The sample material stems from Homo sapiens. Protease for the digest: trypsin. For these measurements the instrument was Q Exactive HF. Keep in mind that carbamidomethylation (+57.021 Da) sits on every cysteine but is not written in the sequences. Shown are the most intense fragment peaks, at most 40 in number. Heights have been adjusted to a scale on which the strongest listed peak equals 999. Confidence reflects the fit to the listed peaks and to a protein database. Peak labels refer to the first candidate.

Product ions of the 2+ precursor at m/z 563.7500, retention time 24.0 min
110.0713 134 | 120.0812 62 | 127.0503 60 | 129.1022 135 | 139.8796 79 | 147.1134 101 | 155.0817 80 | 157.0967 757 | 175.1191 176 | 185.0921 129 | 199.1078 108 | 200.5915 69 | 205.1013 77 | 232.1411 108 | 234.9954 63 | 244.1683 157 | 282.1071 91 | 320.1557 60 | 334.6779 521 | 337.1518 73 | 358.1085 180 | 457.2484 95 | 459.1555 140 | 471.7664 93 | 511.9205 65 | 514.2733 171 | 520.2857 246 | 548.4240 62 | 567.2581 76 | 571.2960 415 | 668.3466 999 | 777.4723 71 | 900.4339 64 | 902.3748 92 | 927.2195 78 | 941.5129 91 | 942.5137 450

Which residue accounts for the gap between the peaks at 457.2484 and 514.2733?
The observed gap, 57.0249, agrees with the residue mass of glycine (G), 57.0215.

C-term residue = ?
R, that is, arginine.

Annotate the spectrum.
{"155.0817": "int(PG)", "175.1191": "y1", "199.1078": "int(TP)", "334.6779": "y8(2+)", "358.1085": "b3", "457.2484": "y5", "459.1555": "b4", "514.2733": "y6", "571.2960": "y7", "668.3466": "y8", "900.4339": "y10"}

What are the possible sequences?
1) (pyro)-QDMTPGGGPGAR, firm, 99%

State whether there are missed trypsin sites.
No.

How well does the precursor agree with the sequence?
The theoretical value, m/z 563.7509, yields a relative error of -1.6 ppm.

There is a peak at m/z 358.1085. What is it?
Peak at m/z 358.1085, assigned b3: the first 3 residues (QDM), charge 1+.